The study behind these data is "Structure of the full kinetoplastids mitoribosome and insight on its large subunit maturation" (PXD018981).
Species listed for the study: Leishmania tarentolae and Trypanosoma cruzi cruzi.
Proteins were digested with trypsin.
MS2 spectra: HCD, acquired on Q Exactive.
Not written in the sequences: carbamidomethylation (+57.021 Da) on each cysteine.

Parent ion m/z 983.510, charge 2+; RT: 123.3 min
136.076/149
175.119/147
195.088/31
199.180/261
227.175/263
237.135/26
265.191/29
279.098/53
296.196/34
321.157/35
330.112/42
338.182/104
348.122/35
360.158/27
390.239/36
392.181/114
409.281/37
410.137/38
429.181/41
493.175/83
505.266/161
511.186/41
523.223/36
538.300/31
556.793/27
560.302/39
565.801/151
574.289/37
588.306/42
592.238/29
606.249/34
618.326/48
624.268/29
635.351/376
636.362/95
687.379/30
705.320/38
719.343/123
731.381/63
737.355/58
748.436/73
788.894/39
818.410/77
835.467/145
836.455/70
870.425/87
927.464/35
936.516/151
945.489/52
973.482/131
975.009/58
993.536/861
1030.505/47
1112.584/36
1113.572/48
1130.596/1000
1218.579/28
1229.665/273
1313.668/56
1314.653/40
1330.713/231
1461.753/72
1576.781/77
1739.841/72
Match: LLYDMTVHGTSLPSIYR [confident]
Modified residues: none
Elemental formula: C89H140N22O26S
Intensity explained: 88%
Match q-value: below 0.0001
Protein: Uncharacterized protein (LtaPh_2701800, A0A640KK98)
Protein positions: 116-132
Taxon: Leishmania tarentolae
Observed mass: 1965.005 Da
Residues the ladder does not order: S14-I15
Peaks accounted for:
136.076 immonium Y
175.119 y1
195.088 internal-HG
199.180 a2
227.175 b2
237.135 internal-VH
279.098 internal-YD
321.157 y2-NH3
330.112 internal-DMT-H2O
338.182 y2
348.122 internal-DMT
390.239 b3
392.181 internal-LYD
410.137 internal-YDM
505.266 b4
511.186 internal-YDMT
523.223 internal-LYDM
538.300 y4
556.793 y10-H2O^2
565.801 y10^2
618.326 y5-NH3
635.351 y5
719.343 b6-H2O
731.381 y13^2
737.355 b6
748.436 y6
788.894 y14^2
818.410 b7-H2O
835.467 y7
870.425 y15^2
936.516 y8
945.489 a8
973.482 b8
993.536 y9
1030.505 b9
1112.584 y10-H2O
1113.572 y10-NH3
1130.596 y10
1218.579 b11
1229.665 y11
1313.668 b12-H2O
1330.713 y12
1461.753 y13
1576.781 y14
1739.841 y15